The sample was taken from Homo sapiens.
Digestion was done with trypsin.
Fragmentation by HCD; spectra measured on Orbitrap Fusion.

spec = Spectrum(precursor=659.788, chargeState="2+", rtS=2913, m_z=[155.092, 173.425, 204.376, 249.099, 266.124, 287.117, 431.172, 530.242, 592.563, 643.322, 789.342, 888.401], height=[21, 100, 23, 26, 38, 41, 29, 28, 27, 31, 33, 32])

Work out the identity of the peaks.
287.117 (y(2)), 266.124 (b(2)), 888.401 (b(7)), 643.322 (y(6)), 431.172 (y(4)), 530.242 (y(5)), 249.099 (b(2)-NH3)

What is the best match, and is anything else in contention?
HQC[Carbamidomethyl]SYLVGSHM
Confidence in the match: high
Runners-up: nothing close

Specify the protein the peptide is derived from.
Sestrin-2 (SESN2, P58004), residues 123 to 133.

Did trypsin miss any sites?
No site was missed.

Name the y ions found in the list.
y2, y4, y5 and y6.

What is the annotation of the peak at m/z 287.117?
Peak at m/z 287.117, assigned y(2): the last 2 residues (HM), charge 1+.